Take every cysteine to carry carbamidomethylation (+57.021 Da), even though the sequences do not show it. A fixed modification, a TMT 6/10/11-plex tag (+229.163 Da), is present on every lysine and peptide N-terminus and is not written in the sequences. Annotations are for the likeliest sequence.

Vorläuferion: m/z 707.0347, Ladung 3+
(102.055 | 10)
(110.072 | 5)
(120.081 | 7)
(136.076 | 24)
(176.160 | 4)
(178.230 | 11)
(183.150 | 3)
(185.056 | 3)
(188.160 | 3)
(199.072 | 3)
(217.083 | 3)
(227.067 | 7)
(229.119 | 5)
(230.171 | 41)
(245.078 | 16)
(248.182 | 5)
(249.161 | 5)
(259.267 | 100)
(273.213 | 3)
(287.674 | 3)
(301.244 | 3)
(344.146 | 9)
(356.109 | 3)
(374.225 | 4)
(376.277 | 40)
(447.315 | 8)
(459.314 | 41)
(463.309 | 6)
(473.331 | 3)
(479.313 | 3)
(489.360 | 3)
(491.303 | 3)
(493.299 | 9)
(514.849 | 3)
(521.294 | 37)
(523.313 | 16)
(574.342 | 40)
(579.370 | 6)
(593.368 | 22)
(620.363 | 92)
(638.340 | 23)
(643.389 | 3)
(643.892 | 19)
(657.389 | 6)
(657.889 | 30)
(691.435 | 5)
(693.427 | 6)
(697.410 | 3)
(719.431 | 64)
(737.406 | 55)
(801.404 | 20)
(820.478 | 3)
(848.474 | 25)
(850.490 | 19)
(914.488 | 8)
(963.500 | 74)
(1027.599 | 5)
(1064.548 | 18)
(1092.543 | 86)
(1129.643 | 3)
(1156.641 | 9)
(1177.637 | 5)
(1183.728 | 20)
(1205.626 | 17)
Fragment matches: 376.277: y1, 523.313: y2, 638.340: y3, 801.404: y4, 914.488: y5, 374.225: b2, 521.294: b3, 620.363: b4, 719.431: b5, 848.474: b6, 963.500: b7, 1092.543: b8, 1205.626: b9, 459.314: y2-64, 574.342: y3-64, 737.406: y4-64, 850.490: y5-64, 493.299: a3, 691.435: a5, 820.478: a6, 1064.548: a8, 1177.637: a9, 217.083: internal ED-28, 227.067: internal ED-18, 229.119: internal VE, 245.078: internal ED, 344.146: internal VED, 102.055: Imm-E, 120.081: Imm-F, 136.076: Imm-Y, 230.171: cleaved tag
Candidates, best first:
#1 SGFVVEDELLYDM[+15.9949]K: 90%
Modifications: oxidation on M13
Molecular formula: C90[13C]8H153N17[15N]2O30S
Monoisotopic mass: 2118.0961 Da
Explained intensity: 72%
Cleavages seen: 12 of 13
Protein: Uncharacterized N-acetyltransferase CgeE (cgeE, P42093)
Protein positions: 90-103
Measured neutral mass: 2118.082 Da

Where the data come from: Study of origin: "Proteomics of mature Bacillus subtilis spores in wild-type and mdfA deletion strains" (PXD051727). organism=Bacillus subtilis PY79. The sample: strain: PY79; material: mature spores; extract: high pH reversed-phase peptide fraction; fraction: 3. enzyme=trypsin. Tandem mass spectra were obtained on Orbitrap Fusion.